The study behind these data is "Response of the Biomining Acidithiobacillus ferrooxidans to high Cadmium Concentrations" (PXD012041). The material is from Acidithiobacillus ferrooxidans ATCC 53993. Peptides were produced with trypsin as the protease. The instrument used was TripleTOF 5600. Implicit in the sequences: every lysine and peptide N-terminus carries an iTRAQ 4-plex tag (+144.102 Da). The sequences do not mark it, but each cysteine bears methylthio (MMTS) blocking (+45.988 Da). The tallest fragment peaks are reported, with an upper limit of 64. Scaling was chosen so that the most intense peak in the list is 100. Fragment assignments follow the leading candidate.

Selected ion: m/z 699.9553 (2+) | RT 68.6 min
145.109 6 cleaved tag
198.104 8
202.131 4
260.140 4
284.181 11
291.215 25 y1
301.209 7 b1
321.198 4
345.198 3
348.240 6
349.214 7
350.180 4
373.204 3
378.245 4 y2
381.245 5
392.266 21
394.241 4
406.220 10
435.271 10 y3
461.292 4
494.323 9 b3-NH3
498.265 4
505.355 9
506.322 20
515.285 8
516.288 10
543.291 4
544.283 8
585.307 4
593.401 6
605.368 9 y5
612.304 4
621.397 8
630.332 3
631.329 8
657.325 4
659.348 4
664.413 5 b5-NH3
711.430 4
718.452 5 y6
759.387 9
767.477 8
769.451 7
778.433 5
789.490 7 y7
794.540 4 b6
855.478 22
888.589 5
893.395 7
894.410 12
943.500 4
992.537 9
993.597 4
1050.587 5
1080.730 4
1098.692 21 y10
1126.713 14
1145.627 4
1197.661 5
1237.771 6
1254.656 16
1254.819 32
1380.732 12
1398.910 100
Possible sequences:
* RPLVAIVAGSK | high, 99%
Elemental formula: C58[13C]6H115N17[15N]2O15
Error: -0.1 ppm
Matched intensity: 18%
Bonds covered: 7 of 10
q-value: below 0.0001
Source protein: Phosphoglycerate kinase (pgk, B5ERJ0)
Protein's organism: Acidithiobacillus ferrooxidans
Observed mass: 1397.896 Da